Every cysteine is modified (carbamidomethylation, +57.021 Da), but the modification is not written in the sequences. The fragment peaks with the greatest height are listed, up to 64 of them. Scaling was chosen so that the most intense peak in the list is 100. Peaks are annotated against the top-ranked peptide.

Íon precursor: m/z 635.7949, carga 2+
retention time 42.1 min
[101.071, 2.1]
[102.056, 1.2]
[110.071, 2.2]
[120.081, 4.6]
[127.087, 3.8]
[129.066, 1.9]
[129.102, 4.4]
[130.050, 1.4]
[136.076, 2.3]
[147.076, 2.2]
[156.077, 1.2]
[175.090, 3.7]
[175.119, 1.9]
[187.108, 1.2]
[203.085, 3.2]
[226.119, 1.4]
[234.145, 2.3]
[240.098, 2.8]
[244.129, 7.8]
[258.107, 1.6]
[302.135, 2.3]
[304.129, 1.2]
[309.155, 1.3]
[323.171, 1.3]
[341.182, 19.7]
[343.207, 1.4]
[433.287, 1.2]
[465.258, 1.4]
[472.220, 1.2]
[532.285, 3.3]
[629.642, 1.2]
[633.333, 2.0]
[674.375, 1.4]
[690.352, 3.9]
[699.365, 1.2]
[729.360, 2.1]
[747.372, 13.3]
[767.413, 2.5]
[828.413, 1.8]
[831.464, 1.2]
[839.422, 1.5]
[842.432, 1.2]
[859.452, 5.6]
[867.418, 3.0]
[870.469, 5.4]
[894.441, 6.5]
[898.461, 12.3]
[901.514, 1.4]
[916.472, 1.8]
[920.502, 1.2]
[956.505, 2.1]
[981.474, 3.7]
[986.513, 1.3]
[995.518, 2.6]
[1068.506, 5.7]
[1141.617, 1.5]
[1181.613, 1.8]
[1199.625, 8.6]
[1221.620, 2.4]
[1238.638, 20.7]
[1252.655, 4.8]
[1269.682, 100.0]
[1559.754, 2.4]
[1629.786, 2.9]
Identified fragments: {"y1 +R": 175.119, "y6": 532.285, "y7 +T": 633.333, "y8 +G": 690.352, "y9 +G": 747.372, "y10 +F": 894.441, "y11 +S": 981.474, "y12 +S": 1068.506, "b2 +AM": 203.085, "y3-H2O": 343.207, "y9-H2O": 729.360, "a2": 175.090, "Imm-F": 120.081}
Peptide: AMSSFGGTGGGSVR [0.99]
Molecular formula: C51H83N17O19S; Monoisotopic mass: 1269.5772 Da; Precursor error: -1.5 ppm; Matched intensity: 17%; Cleavages seen: 8 of 13; From protein: Keratin, type I cytoskeletal 19 (Krt19, P19001); Location: 11-24; Measured neutral mass: 1269.575 Da; Residues the ladder does not order: A1-M2, G9-V13

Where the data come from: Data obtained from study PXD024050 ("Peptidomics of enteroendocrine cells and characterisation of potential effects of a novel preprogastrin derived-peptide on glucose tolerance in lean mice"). The sample is from Mus musculus. Was there a digestion step? No, the peptides were measured without protease treatment. Recorded on Q Exactive.